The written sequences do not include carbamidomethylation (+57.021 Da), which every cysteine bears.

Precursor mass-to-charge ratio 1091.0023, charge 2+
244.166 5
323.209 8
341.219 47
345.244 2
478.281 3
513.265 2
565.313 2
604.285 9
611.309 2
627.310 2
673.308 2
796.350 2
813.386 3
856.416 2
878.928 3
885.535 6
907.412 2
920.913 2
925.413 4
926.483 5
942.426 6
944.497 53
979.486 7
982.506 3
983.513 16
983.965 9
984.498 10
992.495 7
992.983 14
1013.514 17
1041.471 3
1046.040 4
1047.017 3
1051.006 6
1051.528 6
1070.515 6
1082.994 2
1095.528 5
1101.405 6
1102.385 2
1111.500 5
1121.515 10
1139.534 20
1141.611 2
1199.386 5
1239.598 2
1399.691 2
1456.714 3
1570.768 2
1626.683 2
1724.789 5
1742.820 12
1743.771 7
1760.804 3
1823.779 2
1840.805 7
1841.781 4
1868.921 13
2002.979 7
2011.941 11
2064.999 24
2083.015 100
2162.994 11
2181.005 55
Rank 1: VDLGQNGEEKS[Phospho]PPNASHPPK
Posterior probability: 99%
Mods: phosphorylation on S11 | Mass error: +0.1 ppm | Explained intensity: 52% | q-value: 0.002 | Protein match: CapZ-interacting protein (RCSD1, Q6JBY9) | Taxon: Homo sapiens | Precursor neutral mass: 2179.990 Da
Explained peaks:
| m/z | ion |
|---|---|
| 2181.005 | parent |
| 944.497 | y9 |
| 341.219 | y3 |
| 1139.534 | b11-H3PO4 |
| 1013.514 | y10-H3PO4 |
| 1868.921 | y18-H3PO4 |
| 1742.820 | b17-H3PO4 |
| 983.965 | y18 2+ |
| 604.285 | PPNASH internal |
| 323.209 | y3-H2O |
| 1840.805 | b17 |
| 992.495 | y19-H3PO4 2+ |
| 1070.515 | b10 |
| 942.426 | b9 |
| 926.483 | y9-H2O |
| 1111.500 | y10 |
| 244.166 | y2 |
| 925.413 | b9-NH3 |
| 478.281 | y4 |
| 1041.471 | y19 2+ |
| 1456.714 | y14-H3PO4 |
| 813.386 | b8 |
| 565.313 | y5 |
| 513.265 | b5 |
| 796.350 | b8-NH3 |
| 1823.779 | b17-NH3 |
| 1141.611 | y11-H3PO4 |
| 920.913 | b17 2+ |
| 1399.691 | y13-H3PO4 |
| 1570.768 | y15-H3PO4 |
| 1239.598 | y11 |
| 627.310 | b6 |

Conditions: Species: Homo sapiens. Digest: trypsin. Instrument = Q Exactive HF-X. Note that fragments of known charge are reported as if singly charged.